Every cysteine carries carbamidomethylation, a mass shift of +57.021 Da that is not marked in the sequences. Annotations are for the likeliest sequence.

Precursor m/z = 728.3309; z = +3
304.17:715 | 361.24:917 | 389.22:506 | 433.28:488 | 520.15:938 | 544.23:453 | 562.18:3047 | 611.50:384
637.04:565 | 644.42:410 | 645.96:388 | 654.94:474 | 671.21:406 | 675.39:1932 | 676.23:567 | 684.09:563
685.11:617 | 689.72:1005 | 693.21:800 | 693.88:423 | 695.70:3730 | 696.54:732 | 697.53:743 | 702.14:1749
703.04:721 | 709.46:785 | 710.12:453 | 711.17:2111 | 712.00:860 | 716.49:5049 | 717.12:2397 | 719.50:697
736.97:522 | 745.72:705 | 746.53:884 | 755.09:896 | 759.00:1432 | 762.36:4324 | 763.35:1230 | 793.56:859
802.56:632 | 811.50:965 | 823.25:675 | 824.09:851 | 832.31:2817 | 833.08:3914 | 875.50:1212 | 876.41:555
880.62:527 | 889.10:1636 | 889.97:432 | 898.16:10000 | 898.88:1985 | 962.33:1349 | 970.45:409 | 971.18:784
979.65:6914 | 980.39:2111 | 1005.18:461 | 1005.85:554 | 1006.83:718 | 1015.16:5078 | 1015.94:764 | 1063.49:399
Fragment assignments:
m/z 304.17: y2
m/z 433.28: y3
m/z 562.18: y4
m/z 675.39: y5
m/z 762.36: y6
m/z 875.50: y7
m/z 962.33: y8
m/z 644.42: y11 2+
m/z 759.00: y13 2+
m/z 832.31: y14 2+
m/z 898.16: y15 2+
m/z 979.65: y16 2+
m/z 1015.16: y17 2+
m/z 389.22: b4
m/z 520.15: b5
m/z 654.94: b12 2+
m/z 711.17: b13 2+
m/z 755.09: b14 2+
m/z 811.50: b15 2+
m/z 544.23: y4-H2O
m/z 889.10: y15-H2O 2+
m/z 361.24: a4
m/z 702.14: y12 2+ or b13-H2O 2+
m/z 676.23: y5 13C
m/z 763.35: y6 13C
m/z 876.41: y7 13C
Leading candidate: GPAYMFNDHSTSLSIEEER
Estimated confidence: secure
Calculated mass: 2181.9637 Da
Precursor error: +3.3 ppm
Matched intensity: 57%
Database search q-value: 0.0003

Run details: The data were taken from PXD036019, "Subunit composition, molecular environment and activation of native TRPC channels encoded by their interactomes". The study's record names Mus musculus and Rattus norvegicus. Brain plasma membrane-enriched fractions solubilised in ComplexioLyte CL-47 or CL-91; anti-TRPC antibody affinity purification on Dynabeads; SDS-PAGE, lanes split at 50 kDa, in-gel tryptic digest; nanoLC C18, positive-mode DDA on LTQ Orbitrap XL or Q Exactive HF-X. Proteins were proteolysed with trypsin. Low-resolution MS/MS; allow 0.5 m/z on fragment masses.